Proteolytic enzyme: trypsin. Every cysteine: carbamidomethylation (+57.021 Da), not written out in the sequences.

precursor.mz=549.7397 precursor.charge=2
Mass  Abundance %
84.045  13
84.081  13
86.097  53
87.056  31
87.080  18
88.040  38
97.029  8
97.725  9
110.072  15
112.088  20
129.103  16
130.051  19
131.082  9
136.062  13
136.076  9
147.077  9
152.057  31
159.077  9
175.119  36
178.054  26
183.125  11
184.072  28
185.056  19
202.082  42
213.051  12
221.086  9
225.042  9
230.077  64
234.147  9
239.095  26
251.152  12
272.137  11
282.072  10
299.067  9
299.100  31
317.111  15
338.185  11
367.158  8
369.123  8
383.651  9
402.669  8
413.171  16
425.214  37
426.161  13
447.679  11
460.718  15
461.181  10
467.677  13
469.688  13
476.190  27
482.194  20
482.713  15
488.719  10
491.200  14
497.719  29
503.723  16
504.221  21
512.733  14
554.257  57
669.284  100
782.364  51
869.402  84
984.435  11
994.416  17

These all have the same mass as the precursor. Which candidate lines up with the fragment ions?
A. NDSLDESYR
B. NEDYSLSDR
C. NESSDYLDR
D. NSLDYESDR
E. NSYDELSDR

Which one? A, NDSLDESYR. Matched b and y ion counts: 10 for A, 2 for B, 2 for C, 4 for D and 3 for E.

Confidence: 99%
Explained peaks:
669.28,y5
869.40,y7
230.08,b2
554.26,y4
86.10,imm(L/I)
782.36,y6
202.08,a2
88.04,imm(D)
425.21,y3
175.12,y1
87.06,a1
299.10,b3-H2O
112.09,imm(R-NH3)
413.17,b4-NH3
317.11,b3
84.05,imm(E-H2O)
213.05,b2-NH3
984.44,y8
338.19,y2
136.08,imm(Y)